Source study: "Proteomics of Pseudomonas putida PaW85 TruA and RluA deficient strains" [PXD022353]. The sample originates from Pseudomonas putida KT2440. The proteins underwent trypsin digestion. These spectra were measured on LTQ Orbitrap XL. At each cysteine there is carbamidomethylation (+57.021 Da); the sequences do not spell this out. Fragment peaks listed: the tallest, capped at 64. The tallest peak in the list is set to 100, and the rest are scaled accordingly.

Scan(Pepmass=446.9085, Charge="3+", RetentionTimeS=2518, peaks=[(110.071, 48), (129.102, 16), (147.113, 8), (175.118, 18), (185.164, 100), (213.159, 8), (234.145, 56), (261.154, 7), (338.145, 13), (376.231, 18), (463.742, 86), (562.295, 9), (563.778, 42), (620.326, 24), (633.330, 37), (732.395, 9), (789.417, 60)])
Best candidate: VIAEHGVANATTR
Conf.: high
Elemental formula: C56H95N19O19; Calculated mass: 1337.7052 Da; From protein: Transcriptional regulator, TetR family (PP_2806, Q88J43); Protein positions: 20-32; Order taken from the database: A3-E4, N9-T12
Annotation: 110.071 imm(H); 175.118 y1; 185.164 a2; 213.159 b2; 338.145 internal-AEH; 463.742 y9^2+; 562.295 y5; 563.778 y11^2+; 620.326 y12^2+; 633.330 y6; 732.395 y7; 789.417 y8